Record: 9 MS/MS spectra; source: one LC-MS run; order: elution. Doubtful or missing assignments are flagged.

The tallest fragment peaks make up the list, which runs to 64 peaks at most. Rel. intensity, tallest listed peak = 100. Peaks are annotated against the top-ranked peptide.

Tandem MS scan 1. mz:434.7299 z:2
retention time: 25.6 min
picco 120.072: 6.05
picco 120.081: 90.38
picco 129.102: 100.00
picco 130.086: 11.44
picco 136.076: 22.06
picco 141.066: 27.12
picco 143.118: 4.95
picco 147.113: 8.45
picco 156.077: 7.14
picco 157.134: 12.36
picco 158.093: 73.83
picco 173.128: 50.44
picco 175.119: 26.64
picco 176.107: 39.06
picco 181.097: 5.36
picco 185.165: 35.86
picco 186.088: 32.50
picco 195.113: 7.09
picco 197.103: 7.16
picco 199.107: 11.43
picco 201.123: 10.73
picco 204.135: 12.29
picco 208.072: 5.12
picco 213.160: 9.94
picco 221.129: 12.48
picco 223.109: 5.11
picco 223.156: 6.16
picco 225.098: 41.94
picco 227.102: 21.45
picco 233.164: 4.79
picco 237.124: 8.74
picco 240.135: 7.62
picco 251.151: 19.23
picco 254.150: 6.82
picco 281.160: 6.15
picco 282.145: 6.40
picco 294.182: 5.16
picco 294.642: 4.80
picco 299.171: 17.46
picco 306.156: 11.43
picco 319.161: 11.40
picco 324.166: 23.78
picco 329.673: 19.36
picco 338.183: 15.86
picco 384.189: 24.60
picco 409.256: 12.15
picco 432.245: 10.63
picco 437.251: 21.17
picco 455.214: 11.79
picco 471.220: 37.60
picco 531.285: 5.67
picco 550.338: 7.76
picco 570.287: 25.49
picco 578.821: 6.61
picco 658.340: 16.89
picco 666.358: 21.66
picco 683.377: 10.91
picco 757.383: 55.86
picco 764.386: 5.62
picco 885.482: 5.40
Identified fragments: 384.189 y3 +HLD | 471.220 y4 +S | 570.287 y5 +V | 683.377 y6 +L | 186.088 b2 +NA | 299.171 b3 +L | 281.160 b3-H2O | 282.145 b3-NH3 | 158.093 a2 | 306.156 internal VSH-H2O | 324.166 internal VSH | 338.183 internal SHL | 437.251 internal LVSH
Call: NALVSHLD, fairly high, 95%
Chemical formula: C37H61N11O13 | Share of listed intensity explained: 27% | Order taken from the database: N1-A2, H6-D8

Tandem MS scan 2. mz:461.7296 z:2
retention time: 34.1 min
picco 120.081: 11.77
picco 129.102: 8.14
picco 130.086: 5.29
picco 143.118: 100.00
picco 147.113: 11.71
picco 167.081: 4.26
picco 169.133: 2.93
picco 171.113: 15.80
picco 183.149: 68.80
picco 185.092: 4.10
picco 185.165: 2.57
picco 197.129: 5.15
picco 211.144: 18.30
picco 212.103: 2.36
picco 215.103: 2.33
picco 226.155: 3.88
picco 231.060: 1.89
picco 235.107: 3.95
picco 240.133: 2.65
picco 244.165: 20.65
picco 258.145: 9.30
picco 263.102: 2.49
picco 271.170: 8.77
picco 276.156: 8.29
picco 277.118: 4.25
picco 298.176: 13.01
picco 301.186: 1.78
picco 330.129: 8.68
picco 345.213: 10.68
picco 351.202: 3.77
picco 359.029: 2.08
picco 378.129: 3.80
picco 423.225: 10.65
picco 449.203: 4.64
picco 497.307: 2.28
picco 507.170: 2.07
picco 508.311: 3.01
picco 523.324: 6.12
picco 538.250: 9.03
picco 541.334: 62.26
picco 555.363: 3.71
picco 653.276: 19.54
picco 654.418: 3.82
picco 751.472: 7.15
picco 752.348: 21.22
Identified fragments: 147.113 y1 +K | 276.156 y2 +E | 423.225 y3 +F | 538.250 y4 +D | 653.276 y5 +D | 752.348 y6 +V | 171.113 b2 +GL | 129.102 y1-H2O | 130.086 y1-NH3 | 258.145 y2-H2O | 143.118 a2 | 215.103 internal VD | 231.060 internal DD | 235.107 internal DF-CO | 263.102 internal DF | 277.118 internal FE | 330.129 internal VDD | 378.129 internal DDF | 507.170 internal DDFE | 120.081 imm. F
Call: GLVDDFEK, high, 99%
Chemical formula: C41H63N9O15 | Share of listed intensity explained: 49% | Order taken from the database: G1-L2

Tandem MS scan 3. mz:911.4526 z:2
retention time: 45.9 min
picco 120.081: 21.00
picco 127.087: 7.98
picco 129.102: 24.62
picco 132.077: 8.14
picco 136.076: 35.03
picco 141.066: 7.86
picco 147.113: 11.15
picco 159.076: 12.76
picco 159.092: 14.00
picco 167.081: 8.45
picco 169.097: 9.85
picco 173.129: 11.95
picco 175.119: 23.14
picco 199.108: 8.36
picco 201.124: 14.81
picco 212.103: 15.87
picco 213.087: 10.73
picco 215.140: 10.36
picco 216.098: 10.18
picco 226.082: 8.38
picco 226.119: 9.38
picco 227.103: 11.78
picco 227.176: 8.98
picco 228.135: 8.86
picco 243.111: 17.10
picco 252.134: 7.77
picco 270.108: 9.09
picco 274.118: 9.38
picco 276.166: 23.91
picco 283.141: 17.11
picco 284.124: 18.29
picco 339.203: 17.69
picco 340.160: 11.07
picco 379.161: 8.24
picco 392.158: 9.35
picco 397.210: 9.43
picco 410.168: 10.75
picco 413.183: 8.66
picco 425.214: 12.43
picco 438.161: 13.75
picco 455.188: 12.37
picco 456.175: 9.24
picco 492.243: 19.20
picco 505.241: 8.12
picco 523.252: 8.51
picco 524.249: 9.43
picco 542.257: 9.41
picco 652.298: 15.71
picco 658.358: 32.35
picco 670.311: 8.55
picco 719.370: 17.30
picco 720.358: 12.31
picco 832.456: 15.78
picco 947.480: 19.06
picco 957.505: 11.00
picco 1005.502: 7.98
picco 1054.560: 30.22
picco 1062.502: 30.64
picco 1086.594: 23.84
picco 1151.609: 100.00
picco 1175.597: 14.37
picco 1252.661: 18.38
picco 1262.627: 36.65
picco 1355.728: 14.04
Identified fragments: 175.119 y1 +R | 276.166 y2 +T | 492.243 y4 +SE | 719.370 y6 +NL | 832.456 y7 +I | 947.480 y8 +D | 1062.502 y9 +D | 1175.597 y10 +I | 1262.627 y11 +S | 159.076 b2 +GT | 141.066 b2-H2O | 542.257 b7-H2O | 228.135 internal GGL
Call: GTSSGGLSIDDINLSETR, fairly high, 90%
Chemical formula: C73H124N22O32 | Share of listed intensity explained: 24% | Order taken from the database: G1-T2, S3-L7, N13-L14, S15-E16

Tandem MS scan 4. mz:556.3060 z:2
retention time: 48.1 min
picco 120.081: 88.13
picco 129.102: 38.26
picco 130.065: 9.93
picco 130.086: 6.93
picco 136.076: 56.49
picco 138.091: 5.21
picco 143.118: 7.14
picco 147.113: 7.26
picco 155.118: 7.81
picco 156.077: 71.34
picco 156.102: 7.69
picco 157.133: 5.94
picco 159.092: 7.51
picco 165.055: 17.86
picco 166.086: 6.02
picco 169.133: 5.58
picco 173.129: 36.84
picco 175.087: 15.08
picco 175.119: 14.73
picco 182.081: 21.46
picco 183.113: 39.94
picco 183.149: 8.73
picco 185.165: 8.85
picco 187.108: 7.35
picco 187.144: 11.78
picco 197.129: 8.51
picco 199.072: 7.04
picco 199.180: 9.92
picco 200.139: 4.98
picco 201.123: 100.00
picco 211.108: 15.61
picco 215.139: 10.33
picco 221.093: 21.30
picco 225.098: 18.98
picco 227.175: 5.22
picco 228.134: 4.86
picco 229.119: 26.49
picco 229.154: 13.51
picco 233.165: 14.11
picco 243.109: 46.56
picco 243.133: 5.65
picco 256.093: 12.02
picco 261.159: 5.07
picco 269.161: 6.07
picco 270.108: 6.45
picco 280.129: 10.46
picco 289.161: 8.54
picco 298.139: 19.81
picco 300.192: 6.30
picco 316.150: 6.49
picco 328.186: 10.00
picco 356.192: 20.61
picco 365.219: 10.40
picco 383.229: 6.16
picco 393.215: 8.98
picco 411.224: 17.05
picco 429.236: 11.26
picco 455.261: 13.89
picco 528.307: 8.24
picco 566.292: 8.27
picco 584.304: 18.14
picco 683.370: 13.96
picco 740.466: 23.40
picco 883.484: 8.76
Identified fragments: 156.077 y1 +H | 243.109 y2 +S | 356.192 y3 +L | 455.261 y4 +V | 584.304 y5 +E | 683.370 y6 +V | 883.484 y8 +SL | 229.119 b2 +EV | 316.150 b3 +S | 429.236 b4 +L | 528.307 b5 +V | 225.098 y2-H2O | 566.292 y5-H2O | 211.108 b2-H2O | 298.139 b3-H2O | 411.224 b4-H2O | 201.123 a2 | 300.192 internal VSL | 328.186 internal VEV
Call: EVSLVEVLSH, high, 99%
Chemical formula: C49H82N12O17 | Share of listed intensity explained: 41% | Order taken from the database: E1-V2

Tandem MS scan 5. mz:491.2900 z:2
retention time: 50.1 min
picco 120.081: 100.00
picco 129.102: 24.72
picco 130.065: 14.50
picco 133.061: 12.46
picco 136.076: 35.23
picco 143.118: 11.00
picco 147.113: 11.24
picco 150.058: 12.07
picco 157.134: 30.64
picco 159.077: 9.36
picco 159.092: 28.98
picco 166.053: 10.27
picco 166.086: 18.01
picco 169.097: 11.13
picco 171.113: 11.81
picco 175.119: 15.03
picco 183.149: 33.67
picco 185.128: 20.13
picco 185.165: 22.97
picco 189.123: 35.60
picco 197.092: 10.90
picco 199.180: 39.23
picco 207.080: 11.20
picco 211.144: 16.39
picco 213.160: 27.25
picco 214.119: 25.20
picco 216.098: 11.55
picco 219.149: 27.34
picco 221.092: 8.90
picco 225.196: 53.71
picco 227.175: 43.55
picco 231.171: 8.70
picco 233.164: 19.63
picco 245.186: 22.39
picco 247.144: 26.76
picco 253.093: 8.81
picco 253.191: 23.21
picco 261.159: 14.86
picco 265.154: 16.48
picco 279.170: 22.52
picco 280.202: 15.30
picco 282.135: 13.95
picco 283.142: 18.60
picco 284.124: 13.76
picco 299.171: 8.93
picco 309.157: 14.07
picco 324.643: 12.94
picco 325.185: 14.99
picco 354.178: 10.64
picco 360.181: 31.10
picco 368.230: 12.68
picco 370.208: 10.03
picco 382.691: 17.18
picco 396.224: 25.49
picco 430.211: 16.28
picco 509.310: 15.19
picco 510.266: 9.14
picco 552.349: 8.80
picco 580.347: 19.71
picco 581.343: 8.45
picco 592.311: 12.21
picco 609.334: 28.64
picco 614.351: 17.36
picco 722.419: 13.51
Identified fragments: 189.123 y2 +LG | 214.119 b2 +VN | 609.334 b7 | 722.419 b8 +I | 171.113 y2-H2O | 197.092 b2-NH3 | 592.311 b7-NH3 | 581.343 a7
Call: VNPLGGAIALG, medium, 80%

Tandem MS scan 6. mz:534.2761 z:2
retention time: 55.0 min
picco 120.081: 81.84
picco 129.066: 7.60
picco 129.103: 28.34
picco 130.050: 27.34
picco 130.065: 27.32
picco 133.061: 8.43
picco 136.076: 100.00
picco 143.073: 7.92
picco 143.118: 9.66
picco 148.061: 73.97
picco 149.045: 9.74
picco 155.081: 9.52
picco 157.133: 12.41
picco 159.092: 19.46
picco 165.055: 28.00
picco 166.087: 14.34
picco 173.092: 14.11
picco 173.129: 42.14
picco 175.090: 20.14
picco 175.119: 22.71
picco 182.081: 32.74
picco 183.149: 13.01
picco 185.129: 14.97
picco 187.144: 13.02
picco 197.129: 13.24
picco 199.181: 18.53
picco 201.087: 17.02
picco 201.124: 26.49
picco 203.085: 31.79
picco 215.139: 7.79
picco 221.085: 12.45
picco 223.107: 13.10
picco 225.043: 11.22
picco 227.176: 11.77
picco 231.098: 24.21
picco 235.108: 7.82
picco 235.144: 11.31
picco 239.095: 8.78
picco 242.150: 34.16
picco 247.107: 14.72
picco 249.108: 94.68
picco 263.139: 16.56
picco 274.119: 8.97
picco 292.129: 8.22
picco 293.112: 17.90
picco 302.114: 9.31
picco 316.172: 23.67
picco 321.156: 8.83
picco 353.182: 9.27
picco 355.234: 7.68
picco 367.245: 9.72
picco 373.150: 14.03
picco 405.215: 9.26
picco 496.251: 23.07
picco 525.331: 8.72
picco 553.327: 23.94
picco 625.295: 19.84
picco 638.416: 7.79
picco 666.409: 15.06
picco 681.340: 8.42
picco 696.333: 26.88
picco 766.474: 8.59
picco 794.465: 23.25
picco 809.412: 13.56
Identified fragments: 148.061 y1 +E | 249.108 y2 +T | 203.085 b2 +MA | 316.172 b3 +I | 130.050 y1-H2O | 231.098 y2-H2O | 175.090 a2 | 355.234 internal ILQ | 405.215 internal LQY | 136.076 imm. Y
Call: MAILQYVTE, fairly high, 95%
Chemical formula: C48H78N10O15S | Share of listed intensity explained: 31% | Order taken from the database: M1-A2, L4-V7

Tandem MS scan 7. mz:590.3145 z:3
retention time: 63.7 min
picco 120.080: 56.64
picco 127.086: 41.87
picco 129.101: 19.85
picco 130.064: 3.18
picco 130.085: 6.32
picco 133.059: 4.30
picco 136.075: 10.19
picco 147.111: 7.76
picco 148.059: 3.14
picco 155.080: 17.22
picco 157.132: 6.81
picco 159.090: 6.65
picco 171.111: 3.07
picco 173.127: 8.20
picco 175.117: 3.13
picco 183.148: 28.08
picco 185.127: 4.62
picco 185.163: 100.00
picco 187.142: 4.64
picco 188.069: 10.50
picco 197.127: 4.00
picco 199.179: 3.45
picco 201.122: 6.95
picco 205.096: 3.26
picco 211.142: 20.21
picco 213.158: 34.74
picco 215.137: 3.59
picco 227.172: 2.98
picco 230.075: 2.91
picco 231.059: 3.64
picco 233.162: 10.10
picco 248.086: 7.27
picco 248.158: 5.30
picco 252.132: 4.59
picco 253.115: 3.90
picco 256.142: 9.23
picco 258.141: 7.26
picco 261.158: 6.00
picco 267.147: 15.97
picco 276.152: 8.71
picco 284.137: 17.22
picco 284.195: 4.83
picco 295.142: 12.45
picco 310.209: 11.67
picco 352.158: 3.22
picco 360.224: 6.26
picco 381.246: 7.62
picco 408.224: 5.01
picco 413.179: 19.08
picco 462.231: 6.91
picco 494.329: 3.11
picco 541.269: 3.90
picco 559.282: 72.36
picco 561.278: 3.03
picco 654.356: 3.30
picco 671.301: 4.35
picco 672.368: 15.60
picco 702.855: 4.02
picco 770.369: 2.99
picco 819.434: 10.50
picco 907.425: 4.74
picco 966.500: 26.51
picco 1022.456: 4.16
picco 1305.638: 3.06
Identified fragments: 147.111 y1 +K | 248.158 y2 +T | 671.301 y5 +MEY | 770.369 y6 +V | 907.425 y7 +H | 1022.456 y8 +D | 1305.638 y11 +ALV | 702.855 y12 2+ +V | 155.080 b2 +GP | 252.132 b3 +P | 129.101 y1-H2O | 130.085 y1-NH3 | 127.086 a2 | 136.075 imm. Y
Call: GPPIVALVDHVMEYTK, high, 99%
Chemical formula: C81H129N19O23S | Share of listed intensity explained: 18% | Order taken from the database: G1-P2, A6-V8, M12-Y14

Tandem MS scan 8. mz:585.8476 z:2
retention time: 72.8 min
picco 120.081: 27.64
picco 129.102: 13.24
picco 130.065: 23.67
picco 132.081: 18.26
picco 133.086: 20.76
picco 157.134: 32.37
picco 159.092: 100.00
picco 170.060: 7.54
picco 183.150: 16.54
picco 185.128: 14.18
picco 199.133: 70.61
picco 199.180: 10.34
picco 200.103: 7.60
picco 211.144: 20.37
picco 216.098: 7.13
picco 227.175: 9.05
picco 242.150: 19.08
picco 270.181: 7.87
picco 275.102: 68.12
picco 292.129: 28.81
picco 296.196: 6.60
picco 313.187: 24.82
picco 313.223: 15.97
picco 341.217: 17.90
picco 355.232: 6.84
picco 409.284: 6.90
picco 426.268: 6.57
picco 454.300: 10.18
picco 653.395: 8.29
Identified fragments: 292.129 y2 +WS | 185.128 b2 +AL | 242.150 b3 +G | 341.217 b4 +V | 454.300 b5 +L | 653.395 b7 +AQ | 157.134 a2 | 313.223 a4 | 270.181 internal LGV | 313.187 internal LAQ | 355.232 internal QLI | 426.268 internal LAQL | 159.092 imm. W
Call: ALGVLAQLIWS, high, 99%
Chemical formula: C56H91N13O14 | Share of listed intensity explained: 47% | Order taken from the database: A1-L2, A6-Q7, W10-S11

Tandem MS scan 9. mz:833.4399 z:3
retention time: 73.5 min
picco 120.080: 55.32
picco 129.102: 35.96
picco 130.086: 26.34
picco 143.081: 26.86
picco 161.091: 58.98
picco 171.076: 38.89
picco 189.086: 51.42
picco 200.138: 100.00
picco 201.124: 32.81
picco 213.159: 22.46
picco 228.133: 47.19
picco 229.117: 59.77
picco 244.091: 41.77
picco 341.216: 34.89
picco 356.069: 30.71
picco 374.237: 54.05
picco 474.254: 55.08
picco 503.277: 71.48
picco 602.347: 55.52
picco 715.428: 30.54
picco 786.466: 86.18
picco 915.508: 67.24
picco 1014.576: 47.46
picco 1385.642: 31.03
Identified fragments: 374.237 y3 +NLK | 503.277 y4 +E | 602.347 y5 +V | 715.428 y6 +I | 786.466 y7 +A | 915.508 y8 +E | 1014.576 y9 +V | 189.086 b2 +TS | 1385.642 b14 | 129.102 y1-H2O | 130.086 y1-NH3 | 171.076 b2-H2O | 161.091 a2 | 143.081 internal AA | 200.138 internal NL-CO | 201.124 internal DL-CO | 213.159 internal LV | 228.133 internal NL | 229.117 internal DL | 244.091 internal EN
Call: TSTDAASVVHSTDLVVEAIVENLK, fairly high, 90%
Chemical formula: C107H180N28O40 | Share of listed intensity explained: 85% | Order taken from the database: T1-S2, T3-L14, N22-K24

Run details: organism=Mus musculus. Kidney mitochondrial membranes (20 µg) digested with trypsin in 0.5% deoxycholate for 48 h; deoxycholate removed by ethyl acetate extraction; nano C18 reverse-phase LC, 84 min gradient; Q Exactive Plus, HCD top-10 DDA, label-free. The sample: material: kidney mitochondrial membranes; genotype: Ndufs4 knockout (-/-); health: Leigh syndrome model; time: age 4-5 weeks. Enzyme: trypsin. Fragmentation: HCD.